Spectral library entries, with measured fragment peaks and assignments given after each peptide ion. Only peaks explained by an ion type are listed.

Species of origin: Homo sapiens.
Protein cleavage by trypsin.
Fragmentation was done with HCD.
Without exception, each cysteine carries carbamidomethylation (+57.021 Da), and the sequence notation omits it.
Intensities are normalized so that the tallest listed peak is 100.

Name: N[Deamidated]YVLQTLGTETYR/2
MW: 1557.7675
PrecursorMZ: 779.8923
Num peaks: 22
136.076 12 immonium Y
175.119 12 y1
185.165 7 internal VL-CO
213.159 5 internal VL
242.149 6 internal LQ
251.102 60 a2
279.097 100 b2
350.171 5 a3
360.155 4 b3-H2O
378.165 49 b3
439.226 13 y3
463.254 6 a4
491.247 14 b4
582.798 4 y10-NH3²⁺
669.323 6 y5
726.342 78 y6
839.426 42 y7
940.472 73 y8
1050.518 7 y9-H2O
1051.507 20 y9-NH3
1068.535 54 y9
1181.614 47 y10
Confidence: secure

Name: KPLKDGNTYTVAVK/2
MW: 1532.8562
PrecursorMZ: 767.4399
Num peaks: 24
129.103 100 y1-H2O
130.088 36 y1-NH3
136.077 12 immonium Y
147.114 52 y1
173.129 6 internal TV-CO
183.151 20 internal PL-CO
201.125 6 internal TV
209.130 12 b2-NH3
211.144 6 internal PL
226.157 33 b2
228.173 7 y2-H2O
246.183 42 y2
317.220 45 y3
321.231 95 b3-H2O
339.242 26 b3
416.290 20 y4
781.455 7 y7
952.522 28 y9
1017.542 10 b9
1049.524 9 y10-H2O
1067.544 52 y10
1195.639 27 y11
1288.690 10 b12
1308.731 9 y12
Confidence: secure

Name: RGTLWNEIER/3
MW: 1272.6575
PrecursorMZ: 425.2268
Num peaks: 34
157.108 3 y1-H2O
158.093 3 b3²⁺
159.092 79 immonium W
175.119 28 y1
197.128 4 internal TL-H2O
214.130 3 b2
215.139 2 internal TL
216.098 3 internal NE-CO
226.083 5 internal NE-H2O
244.093 5 internal NE
286.151 8 y2-H2O
287.133 6 y2-NH3
287.182 5 a3
304.161 35 y2
307.673 4 b5²⁺
315.177 23 b3
400.222 2 y3-NH3
400.266 47 a4
410.252 3 b4-H2O
417.245 43 y3
428.261 100 b4
528.279 7 y4-H2O
546.289 31 y4
586.346 14 a5
614.341 24 b5
643.304 27 y5-NH3
660.331 45 y5
700.392 3 a6
728.384 13 b6
829.386 8 y6-NH3
840.400 3 b7-NH3
846.408 2 y6
847.414 2 y6 iso1
857.424 5 b7
Confidence: secure

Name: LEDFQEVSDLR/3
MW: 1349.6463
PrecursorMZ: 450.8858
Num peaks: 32
120.080 10 immonium F
157.107 1 y1-H2O
158.091 4 y1-NH3
175.118 15 y1
215.137 9 a2
225.122 1 b2-H2O
227.065 1 internal ED-H2O
235.106 9 internal DF-CO
243.132 10 b2
245.074 2 internal ED
258.107 3 internal QE
263.101 4 internal DF
270.190 2 y2-H2O
271.174 6 y2-NH3
276.133 4 internal FQ
288.201 100 y2
340.148 1 b3-H2O
358.158 18 b3
391.160 2 internal DFQ
403.228 5 y3
405.174 2 internal FQE
473.234 2 y4-NH3
477.231 7 a4
490.259 27 y4
505.226 4 b4
520.202 2 internal EDFQ
589.328 10 y5
616.261 1 b5-NH3
633.287 2 b5
700.357 2 y6-H2O
718.367 4 y6
762.329 2 b6
Confidence: secure

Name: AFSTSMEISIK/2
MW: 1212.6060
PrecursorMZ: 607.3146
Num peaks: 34
120.082 100 immonium F
129.103 6 y1-H2O
130.087 6 y1-NH3
147.114 11 y1
161.093 2 internal ST-CO
171.077 7 internal ST-H2O
173.130 2 internal IS-CO
189.088 2 internal ST
191.119 82 a2
201.125 2 internal IS
207.114 1 internal FS-CO
217.099 2 internal FS-H2O
219.081 2 internal SM
219.114 22 b2
235.110 3 internal FS
260.199 5 y2
261.093 7 internal ME
288.137 3 b3-H2O
306.146 4 b3
330.113 1 internal SME-H2O
347.231 23 y3
348.124 4 internal SME
374.175 2 internal MEI
442.303 2 y4-H2O
460.316 16 y4
461.211 4 internal SMEI
571.345 4 y5-H2O
589.360 11 y5
720.401 12 y6
807.434 21 y7
908.481 10 y8
977.509 3 y9-H2O
978.486 2 y9-NH3
995.515 36 y9
Confidence: secure